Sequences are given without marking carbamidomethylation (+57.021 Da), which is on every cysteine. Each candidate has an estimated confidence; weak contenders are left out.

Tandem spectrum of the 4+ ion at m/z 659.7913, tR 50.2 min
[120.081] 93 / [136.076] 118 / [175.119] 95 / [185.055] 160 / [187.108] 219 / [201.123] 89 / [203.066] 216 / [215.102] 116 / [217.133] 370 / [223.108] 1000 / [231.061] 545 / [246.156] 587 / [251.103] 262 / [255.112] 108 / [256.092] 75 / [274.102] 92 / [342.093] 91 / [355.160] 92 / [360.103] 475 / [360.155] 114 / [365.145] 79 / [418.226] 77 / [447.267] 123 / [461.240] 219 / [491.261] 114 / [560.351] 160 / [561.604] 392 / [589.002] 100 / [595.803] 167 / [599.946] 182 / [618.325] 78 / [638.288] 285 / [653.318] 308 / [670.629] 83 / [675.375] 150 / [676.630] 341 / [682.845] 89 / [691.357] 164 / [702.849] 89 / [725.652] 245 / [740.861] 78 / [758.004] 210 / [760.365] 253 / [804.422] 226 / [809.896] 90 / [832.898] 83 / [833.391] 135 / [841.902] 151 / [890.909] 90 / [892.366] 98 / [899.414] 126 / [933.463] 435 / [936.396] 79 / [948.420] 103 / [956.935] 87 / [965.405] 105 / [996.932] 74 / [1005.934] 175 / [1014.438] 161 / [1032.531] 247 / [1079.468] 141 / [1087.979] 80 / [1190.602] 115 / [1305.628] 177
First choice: SYNPFDDDGEDEGARPAPWRDAR (almost certain, 99%)
Precursor mass error: +1.4 ppm
Explained intensity: 57%
Backbone bonds with an ion: 11 of 22
Order not fixed by the main ion series: S1-Y2, G9-D11, G13-D21
Peak labels: [(175.12, "y1"), (246.16, "y2"), (418.23, "y11 3+"), (691.36, "y12 2+"), (461.24, "y12 3+"), (841.90, "y15 2+"), (561.60, "y15 3+"), (899.41, "y16 2+"), (599.95, "y16 3+"), (956.94, "y17 2+"), (638.29, "y17 3+"), (1014.44, "y18 2+"), (676.63, "y18 3+"), (1087.98, "y19 2+"), (725.65, "y19 3+"), (758.00, "y20 3+"), (251.10, "b2"), (365.15, "b3"), (618.33, "y11-NH3 2+"), (682.85, "y12-NH3 2+"), (832.90, "y15-H2O 2+"), (833.39, "y15-NH3 2+"), (890.91, "y16-NH3 2+"), (948.42, "y17-NH3 2+"), (1005.93, "y18-NH3 2+"), (1079.47, "y19-NH3 2+"), (223.11, "a2"), (203.07, "int(DD-CO)"), (231.06, "int(DD)"), (360.16, "int(PFD)"), (120.08, "imm. F"), (136.08, "imm. Y")]

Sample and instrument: Source organism: Homo sapiens. Protein digestion was performed with trypsin. The fragments were produced by HCD.